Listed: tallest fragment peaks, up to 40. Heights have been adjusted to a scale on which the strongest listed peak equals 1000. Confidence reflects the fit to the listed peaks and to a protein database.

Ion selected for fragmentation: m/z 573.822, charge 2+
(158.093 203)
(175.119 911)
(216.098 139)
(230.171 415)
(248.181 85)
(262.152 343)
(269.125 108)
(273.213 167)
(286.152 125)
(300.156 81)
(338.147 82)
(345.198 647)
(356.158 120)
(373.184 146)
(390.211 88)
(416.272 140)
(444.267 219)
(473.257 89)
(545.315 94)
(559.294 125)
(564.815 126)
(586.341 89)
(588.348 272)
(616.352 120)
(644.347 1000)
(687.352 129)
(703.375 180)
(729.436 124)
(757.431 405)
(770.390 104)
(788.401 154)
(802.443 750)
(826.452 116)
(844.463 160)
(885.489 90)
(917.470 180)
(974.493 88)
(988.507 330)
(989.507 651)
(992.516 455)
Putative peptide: (tmt)-DVDGATLAR
Confidence in the match: 95%
Modified residues: a TMT 6/10/11-plex tag on the N-terminus
Chemical formula: C45[13C]4H84N13[15N]O17
Monoisotopic mass: 1145.6243 Da
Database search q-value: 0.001
From protein: Alpha-internexin (Ina, P46660)
Residues: 202-210
Species: Mus musculus
Stretches of unproven order: G4-A5, L7-A8
Fragment annotation: {"158.093": "y1-17", "175.119": "y1", "230.171": "cleaved tag", "345.198": "b1", "416.272": "a2", "444.267": "b2", "559.294": "b3", "564.815": "parent-18^2", "588.348": "y6", "687.352": "b5", "703.375": "y7", "770.390": "b6-18", "788.401": "b6", "802.443": "y8"}
Looks chimeric with: (tmt)-DVEALSQR (2+), giving y3 390.211, b4 644.347, b5 757.431, b6 844.463

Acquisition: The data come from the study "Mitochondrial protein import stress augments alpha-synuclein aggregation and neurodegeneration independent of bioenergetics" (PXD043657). Species: Mus musculus. Sample conditions: material: spinal cord, Triton X-100 insoluble fraction; extract: 0.5% Triton X-100 insoluble fraction. Digestion enzyme: trypsin. MS instrument: Orbitrap Fusion Lumos.